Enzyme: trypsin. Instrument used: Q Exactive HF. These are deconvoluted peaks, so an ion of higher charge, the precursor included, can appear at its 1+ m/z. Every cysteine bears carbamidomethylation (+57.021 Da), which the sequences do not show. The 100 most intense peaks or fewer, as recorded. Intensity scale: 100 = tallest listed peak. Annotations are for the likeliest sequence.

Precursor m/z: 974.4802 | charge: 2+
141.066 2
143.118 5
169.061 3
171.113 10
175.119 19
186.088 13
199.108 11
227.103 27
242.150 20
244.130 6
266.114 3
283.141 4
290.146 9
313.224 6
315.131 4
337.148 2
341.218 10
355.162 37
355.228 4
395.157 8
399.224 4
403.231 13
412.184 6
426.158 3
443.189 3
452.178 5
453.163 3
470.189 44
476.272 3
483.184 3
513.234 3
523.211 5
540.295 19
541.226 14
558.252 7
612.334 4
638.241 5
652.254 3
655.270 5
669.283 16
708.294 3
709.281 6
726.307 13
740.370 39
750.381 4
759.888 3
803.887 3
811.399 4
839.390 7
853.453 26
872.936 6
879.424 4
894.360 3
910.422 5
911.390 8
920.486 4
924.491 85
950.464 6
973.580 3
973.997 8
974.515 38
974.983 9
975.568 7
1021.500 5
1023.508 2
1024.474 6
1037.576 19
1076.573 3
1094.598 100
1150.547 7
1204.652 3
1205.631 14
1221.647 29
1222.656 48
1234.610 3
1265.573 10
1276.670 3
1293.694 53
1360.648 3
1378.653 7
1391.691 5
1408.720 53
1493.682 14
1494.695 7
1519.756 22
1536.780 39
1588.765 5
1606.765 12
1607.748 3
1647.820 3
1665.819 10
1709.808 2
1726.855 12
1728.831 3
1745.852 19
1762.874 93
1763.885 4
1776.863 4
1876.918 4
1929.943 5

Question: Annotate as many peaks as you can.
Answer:
175.119: y1
290.146: y2
403.231: y3
540.295: y4
740.370: y6
853.453: y7
924.491: y8
1037.576: y9
1094.598: y10
1222.656: y11
1293.694: y12
1408.720: y13
1536.780: y14
1665.819: y15
1762.874: y16
1876.918: y17
186.088: b2
283.141: b3
412.184: b4
655.270: b6
726.307: b7
911.390: b9
1024.474: b10
1204.652: y11-H2O
1205.631: y11-NH3
1276.670: y12-NH3
1391.691: y13-NH3
1519.756: y14-NH3
759.888: y14-H2O++
1647.820: y15-H2O
1745.852: y16-NH3
872.936: y16-H2O++
169.061: b2-NH3
266.114: b3-NH3
395.157: b4-NH3
523.211: b5-NH3
638.241: b6-NH3
708.294: b7-H2O
709.281: b7-NH3
894.360: b9-NH3
143.118: internal GI-CO
171.113: internal GI
199.108: internal PE-CO
227.103: internal PE
242.150: internal GIA
315.131: internal QDA
355.162: internal PEQ
443.189: internal QDAQ
470.189: internal PEQD
541.226: internal PEQDA
669.283: internal PEQDAQ
1763.885: y16 M+1

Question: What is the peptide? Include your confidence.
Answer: ANPEQDAQGIAIEAHLDR, 99%

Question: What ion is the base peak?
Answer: The peak at m/z 1094.598 is assigned to y10, which represents the last 10 residues (GIAIEAHLDR), charge 1+.

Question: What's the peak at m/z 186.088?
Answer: The ion b2 gives the peak at m/z 186.088; it corresponds to the first 2 residues (AN), charge 1+.

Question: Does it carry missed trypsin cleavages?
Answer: Zero.